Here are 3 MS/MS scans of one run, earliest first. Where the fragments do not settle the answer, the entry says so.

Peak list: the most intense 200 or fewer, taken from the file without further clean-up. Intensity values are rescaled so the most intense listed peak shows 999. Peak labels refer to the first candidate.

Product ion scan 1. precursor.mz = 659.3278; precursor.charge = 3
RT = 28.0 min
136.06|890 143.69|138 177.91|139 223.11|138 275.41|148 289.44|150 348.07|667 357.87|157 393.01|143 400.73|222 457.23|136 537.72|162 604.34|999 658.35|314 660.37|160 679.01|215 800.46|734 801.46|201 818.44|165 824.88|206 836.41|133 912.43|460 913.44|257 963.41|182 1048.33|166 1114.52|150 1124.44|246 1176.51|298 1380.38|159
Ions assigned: 604.34 y(6); 800.46 y(8); 1176.51 b(10); 400.73 y(8)++; 801.46 y(8) isotope; 963.41 b(8)
Assignment: LM[+15.9949]C[+57.0215]ERAEGVNPVTGVATR - 60%

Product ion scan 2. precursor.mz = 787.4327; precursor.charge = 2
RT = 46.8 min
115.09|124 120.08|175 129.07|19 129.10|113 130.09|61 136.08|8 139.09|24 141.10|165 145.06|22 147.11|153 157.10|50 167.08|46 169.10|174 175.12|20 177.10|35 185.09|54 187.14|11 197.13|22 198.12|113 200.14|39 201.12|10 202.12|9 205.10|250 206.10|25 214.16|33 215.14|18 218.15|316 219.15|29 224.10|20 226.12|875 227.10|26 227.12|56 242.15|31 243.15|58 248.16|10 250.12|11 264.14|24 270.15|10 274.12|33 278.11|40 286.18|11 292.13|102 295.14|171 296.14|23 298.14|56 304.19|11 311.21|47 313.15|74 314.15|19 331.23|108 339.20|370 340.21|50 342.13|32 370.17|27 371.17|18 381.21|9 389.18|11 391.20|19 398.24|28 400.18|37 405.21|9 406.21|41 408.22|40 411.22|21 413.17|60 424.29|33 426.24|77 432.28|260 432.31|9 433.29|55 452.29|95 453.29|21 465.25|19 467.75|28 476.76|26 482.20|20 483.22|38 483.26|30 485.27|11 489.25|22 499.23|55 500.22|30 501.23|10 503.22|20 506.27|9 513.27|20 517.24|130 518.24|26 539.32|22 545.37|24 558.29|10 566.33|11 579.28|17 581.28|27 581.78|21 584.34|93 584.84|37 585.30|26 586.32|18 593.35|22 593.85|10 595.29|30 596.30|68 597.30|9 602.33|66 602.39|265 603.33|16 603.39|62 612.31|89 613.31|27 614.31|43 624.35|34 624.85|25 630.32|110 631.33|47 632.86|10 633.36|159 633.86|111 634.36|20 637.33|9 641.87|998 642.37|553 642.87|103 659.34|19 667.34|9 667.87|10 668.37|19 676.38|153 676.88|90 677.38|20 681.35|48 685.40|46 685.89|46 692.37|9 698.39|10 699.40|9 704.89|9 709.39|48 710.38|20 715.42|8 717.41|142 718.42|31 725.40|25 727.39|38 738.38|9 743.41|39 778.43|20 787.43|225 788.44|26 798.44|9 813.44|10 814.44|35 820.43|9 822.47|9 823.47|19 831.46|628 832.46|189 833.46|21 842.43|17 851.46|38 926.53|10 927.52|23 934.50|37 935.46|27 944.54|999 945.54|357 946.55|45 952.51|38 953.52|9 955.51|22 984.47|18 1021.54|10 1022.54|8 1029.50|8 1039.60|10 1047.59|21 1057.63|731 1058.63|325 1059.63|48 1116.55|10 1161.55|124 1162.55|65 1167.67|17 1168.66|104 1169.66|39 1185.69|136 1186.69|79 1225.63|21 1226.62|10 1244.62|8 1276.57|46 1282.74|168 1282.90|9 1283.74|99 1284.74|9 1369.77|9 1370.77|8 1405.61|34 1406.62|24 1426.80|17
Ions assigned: 944.54 y(9); 641.87 y(12)++; 226.12 PQ internal; 1057.63 y(10); 831.46 y(8); 642.37 y(12)++ isotope; 339.20 PQI internal; 945.54 y(9) isotope; 1058.63 y(10) isotope; 218.15 y(2); 602.39 y(6); 432.28 y(4); 205.10 b(2); 787.43 precursor++; 832.46 y(8) isotope; 120.08 imm F; 295.14 SPQ-H2O internal; 1282.74 y(12); 633.36 y(12)-NH3++; 676.38 y(13)-H2O++; 147.11 y(1); 717.41 y(7); 1185.69 y(11); 517.24 b(5); 198.12 PQ-CO internal; 129.10 y(1)-H2O; 633.86 y(12)-NH3++ isotope; 630.32 b(6); 331.23 y(3); 1168.66 y(11)-NH3; 642.87 y(12)++ 2nd isotope; 292.13 b(3); 1283.74 y(12) isotope; 452.29 PQII internal; 584.34 y(11)-H2O++; 676.88 y(13)-H2O++ isotope; 612.31 b(6)-H2O; 1186.69 y(11) isotope; 426.24 SPQI internal; 313.15 SPQ internal; 602.33 a(6); 603.39 y(6) isotope; 130.09 y(1)-NH3; 227.12 PQ internal isotope; 433.29 y(4) isotope; 499.23 b(5)-H2O; 185.09 SP internal; 340.21 PQI internal isotope; 157.10 SP-CO internal; 681.35 PQIIND internal; 1059.63 y(10) 2nd isotope; 631.33 b(6) isotope; 167.08 SP-H2O internal; 946.55 y(9) 2nd isotope; 1169.66 y(11)-NH3 isotope; 743.41 b(7); 200.14 y(2)-H2O; 584.84 y(11)-H2O++ isotope; 400.18 INDG internal; 814.44 y(8)-NH3; 177.10 a(2); 214.16 QI-CO internal; 274.12 b(3)-H2O; 718.42 y(7) isotope; 242.15 QI internal; 500.22 b(5)-NH3; 219.15 y(2) isotope; 370.17 GSPQ internal; 518.24 b(5) isotope; 725.40 b(7)-H2O; 206.10 b(2) isotope; 264.14 a(3); 545.37 y(5); 927.52 y(9)-NH3; 296.14 SPQ-H2O internal isotope; 197.13 IT-H2O internal; 593.35 y(11)++; 489.25 a(5); 145.06 GS internal; 453.29 PQII internal isotope; 833.46 y(8) 2nd isotope; 1225.63 b(12)-H2O; 677.38 y(13)-H2O++ 2nd isotope; 778.43 precursor-H2O++; 634.36 y(12)-NH3++ 2nd isotope; 314.15 SPQ internal isotope; 215.14 IT internal; 1426.80 y(14); 1167.67 y(11)-H2O; 603.33 a(6) isotope; 187.14 IT-CO internal; 566.33 PQIIN internal; 286.18 TIA internal; 389.18 b(4); 1226.62 b(12)-H2O isotope; 593.85 y(11)++ isotope; 926.53 y(9)-H2O; 201.12 y(2)-NH3; 813.44 y(8)-H2O; 632.86 y(12)-H2O++; 1284.74 y(12) 2nd isotope; 1369.77 y(13); 699.40 y(7)-H2O; 704.89 y(14)-H2O++; 1370.77 y(13) isotope; 715.42 a(7); 1029.50 b(10)
Assignment: FGSPQIINDGITIAK - 99%
Matched intensity: 82%
From protein: Chaperonin GroEL 1 (groEL1, Q05972)
Organism: Synechocystis sp.

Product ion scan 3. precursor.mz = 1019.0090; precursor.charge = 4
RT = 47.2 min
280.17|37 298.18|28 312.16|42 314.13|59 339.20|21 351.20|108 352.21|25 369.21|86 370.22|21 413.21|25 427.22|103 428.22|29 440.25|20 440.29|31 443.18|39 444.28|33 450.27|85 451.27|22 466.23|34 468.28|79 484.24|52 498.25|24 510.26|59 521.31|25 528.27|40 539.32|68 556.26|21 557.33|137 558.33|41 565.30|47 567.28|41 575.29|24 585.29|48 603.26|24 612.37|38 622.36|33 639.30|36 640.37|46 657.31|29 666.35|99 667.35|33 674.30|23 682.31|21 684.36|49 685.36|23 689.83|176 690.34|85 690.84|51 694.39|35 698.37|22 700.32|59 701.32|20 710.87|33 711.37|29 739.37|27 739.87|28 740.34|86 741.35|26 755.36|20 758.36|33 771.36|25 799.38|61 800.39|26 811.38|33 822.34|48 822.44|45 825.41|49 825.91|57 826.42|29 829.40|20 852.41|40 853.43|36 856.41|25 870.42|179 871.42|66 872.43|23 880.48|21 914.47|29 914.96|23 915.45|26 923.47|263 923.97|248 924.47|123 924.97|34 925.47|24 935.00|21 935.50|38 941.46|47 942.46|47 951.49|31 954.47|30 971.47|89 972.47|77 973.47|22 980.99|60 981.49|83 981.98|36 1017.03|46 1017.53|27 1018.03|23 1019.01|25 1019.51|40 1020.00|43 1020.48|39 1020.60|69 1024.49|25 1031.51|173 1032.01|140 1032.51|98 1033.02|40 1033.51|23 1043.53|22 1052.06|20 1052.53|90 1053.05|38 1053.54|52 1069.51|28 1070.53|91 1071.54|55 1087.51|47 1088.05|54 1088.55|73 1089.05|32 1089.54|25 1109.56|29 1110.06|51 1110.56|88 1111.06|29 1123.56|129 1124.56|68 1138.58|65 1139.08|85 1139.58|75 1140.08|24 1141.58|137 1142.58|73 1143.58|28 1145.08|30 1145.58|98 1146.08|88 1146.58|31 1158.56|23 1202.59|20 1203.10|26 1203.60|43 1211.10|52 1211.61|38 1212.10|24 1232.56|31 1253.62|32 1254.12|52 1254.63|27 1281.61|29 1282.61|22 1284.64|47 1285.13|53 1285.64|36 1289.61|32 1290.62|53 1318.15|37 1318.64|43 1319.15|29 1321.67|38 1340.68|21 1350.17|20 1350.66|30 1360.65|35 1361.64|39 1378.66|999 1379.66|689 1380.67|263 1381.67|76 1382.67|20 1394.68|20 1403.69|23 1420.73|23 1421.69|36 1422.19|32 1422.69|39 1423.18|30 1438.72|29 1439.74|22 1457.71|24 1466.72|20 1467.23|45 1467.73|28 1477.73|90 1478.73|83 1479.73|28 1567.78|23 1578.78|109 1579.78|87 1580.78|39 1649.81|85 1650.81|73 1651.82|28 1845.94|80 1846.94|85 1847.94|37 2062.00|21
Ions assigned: 1378.66 y(13); 1379.66 y(13) isotope; 1380.67 y(13) 2nd isotope; 923.47 y(18)++; 923.97 y(18)++ isotope; 689.83 y(13)++; 1031.51 y(20)++; 1032.01 y(20)++ isotope; 1141.58 b(12); 557.33 y(5); 1123.56 b(12)-H2O; 924.47 y(18)++ 2nd isotope; 1578.78 y(15); 351.20 b(4)-H2O; 427.22 PTVE internal; 1032.51 y(20)++ 2nd isotope; 1070.53 b(11); 1052.53 b(11)-H2O; 1477.73 y(14); 971.47 b(10); 1579.78 y(15) isotope; 369.21 b(4); 1846.94 y(18) isotope; 1139.08 y(22)++ isotope; 450.27 b(5)-H2O; 690.34 y(13)++ isotope; 1649.81 y(16); 1478.73 y(14) isotope; 981.49 y(19)++ isotope; 1845.94 y(18); 468.28 b(5); 972.47 b(10) isotope; 1381.67 y(13) 3rd isotope; 1139.58 y(22)++ 2nd isotope; 1088.55 y(21)++ isotope; 1650.81 y(16) isotope; 1142.58 b(12) isotope; 539.32 b(6); 1124.56 b(12)-H2O isotope; 1138.58 y(22)++; 980.99 y(19)++; 314.13 TDP internal; 825.91 y(16)++ isotope; 1071.54 b(11) isotope; 1088.05 y(21)++; 1254.12 y(24)++ isotope; 1053.54 b(11)-H2O isotope; 690.84 y(13)++ 2nd isotope; 825.41 y(16)++; 585.29 PVATSE internal; 640.37 b(7); 822.44 y(8); 1467.23 y(28)++ isotope; 1318.64 y(25)++ isotope; 312.16 DPV internal; 558.33 y(5) isotope; 528.27 PTVET internal; 1033.02 y(20)++ 3rd isotope; 1361.64 y(13)-NH3; 1580.78 y(15) 2nd isotope; 612.37 a(7); 1321.67 b(14)-H2O; 1318.15 y(25)++; 280.17 PTV-H2O internal; 1847.94 y(18) 2nd isotope; 981.98 y(19)++ 2nd isotope; 1360.65 y(13)-H2O; 694.39 y(6); 924.97 y(18)++ 3rd isotope; 622.36 b(7)-H2O; 1253.62 y(24)++; 1089.05 y(21)++ 2nd isotope; 440.29 a(5); 951.49 y(9); 1281.61 y(12); 826.42 y(16)++ 2nd isotope; 914.47 y(18)-H2O++; 1319.15 y(25)++ 2nd isotope; 657.31 PTVETE internal; 428.22 PTVE internal isotope; 1143.58 b(12) 2nd isotope; 1467.73 y(28)++ 2nd isotope; 1651.82 y(16) 2nd isotope; 298.18 PTV internal; 739.87 y(14)++ isotope; 1479.73 y(14) 2nd isotope; 1254.63 y(24)++ 2nd isotope; 739.37 y(14)++; 1019.01 precursor++++; 413.21 TDPV internal; 521.31 b(6)-H2O; 352.21 b(4)-H2O isotope; 1457.71 y(28)-H2O++; 1140.08 y(22)++ 3rd isotope; 914.96 y(18)-H2O++ isotope; 1420.73 b(15)-H2O; 1567.78 b(16); 1282.61 y(12) isotope; 973.47 b(10) 2nd isotope; 451.27 b(5)-H2O isotope; 2062.00 y(20); 339.20 APVA internal; 370.22 b(4) isotope; 1466.72 y(28)++; 1202.59 y(35)+++
Assignment: TVAPVATSEDVAPTVETETITDPVATVPSNEEGAHPLAEK - 95%
Matched intensity: 69%
From protein: DNA ligase (lig, P73196)
Organism: Synechocystis sp.

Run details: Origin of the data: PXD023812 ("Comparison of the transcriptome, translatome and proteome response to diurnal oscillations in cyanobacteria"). Sample organism: Synechocystis sp. PCC 6803 substr. GT-I. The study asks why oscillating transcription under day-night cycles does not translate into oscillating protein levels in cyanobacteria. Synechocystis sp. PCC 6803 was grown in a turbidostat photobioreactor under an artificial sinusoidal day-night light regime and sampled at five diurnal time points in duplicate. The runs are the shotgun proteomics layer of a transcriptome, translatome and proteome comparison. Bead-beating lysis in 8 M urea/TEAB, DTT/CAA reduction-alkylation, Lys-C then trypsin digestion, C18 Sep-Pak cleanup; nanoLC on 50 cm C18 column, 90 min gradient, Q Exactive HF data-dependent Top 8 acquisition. Sample details: strain: PCC 6803 substrain GT-I; material: cells; medium: BG-11; setting: turbidostat photobioreactor, artificial day-night light regime, 7% CO2. Proteins were cut into peptides with trypsin. Spectra were acquired by HCD fragmentation; the instrument was Q Exactive HF.